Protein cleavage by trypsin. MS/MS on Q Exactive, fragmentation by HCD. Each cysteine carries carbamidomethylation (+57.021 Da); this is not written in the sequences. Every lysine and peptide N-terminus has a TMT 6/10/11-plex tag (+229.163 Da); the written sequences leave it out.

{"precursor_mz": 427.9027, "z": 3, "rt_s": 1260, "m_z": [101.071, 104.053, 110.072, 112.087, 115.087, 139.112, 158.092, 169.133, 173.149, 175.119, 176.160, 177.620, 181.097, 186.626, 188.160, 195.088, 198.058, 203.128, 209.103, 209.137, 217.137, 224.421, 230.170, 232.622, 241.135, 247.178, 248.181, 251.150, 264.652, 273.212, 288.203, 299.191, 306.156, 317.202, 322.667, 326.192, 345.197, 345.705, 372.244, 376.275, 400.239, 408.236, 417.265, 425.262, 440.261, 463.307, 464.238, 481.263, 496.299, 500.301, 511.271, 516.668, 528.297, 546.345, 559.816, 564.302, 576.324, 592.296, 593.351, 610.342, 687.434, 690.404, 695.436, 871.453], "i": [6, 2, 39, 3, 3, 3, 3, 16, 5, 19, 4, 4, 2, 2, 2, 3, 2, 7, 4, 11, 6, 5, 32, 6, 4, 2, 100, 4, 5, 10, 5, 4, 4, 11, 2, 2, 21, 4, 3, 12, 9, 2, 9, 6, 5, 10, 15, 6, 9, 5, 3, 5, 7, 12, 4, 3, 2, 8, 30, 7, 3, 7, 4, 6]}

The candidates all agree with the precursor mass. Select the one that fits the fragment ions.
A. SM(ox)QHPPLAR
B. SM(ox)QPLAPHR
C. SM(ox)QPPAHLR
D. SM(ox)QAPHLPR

Which one? C, SM(ox)QPPAHLR. Count the b and y ions that match: 6 for A, 7 for B, 10 for C and 6 for D.

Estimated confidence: 99%
Annotation: y1 +R = 175.119; y2 +L = 288.203; y3 +H = 425.262; y4 +A = 496.299; y5 +P = 593.351; y6 +P = 690.404; y6++ = 345.705; b1 +S = 317.202; b2 +M(ox) = 464.238; b3 +Q = 592.296; y1-NH3 = 158.092; y3-NH3 = 408.236; y5-NH3 = 576.324; b2-CH4SO = 400.239; b3-CH4SO = 528.297; a3 = 564.302; internal PAH = 306.156; imm(Q) = 101.071; imm(M) = 104.053; imm(H) = 110.072; imm(R-NH3) = 112.087; whole tag = 230.170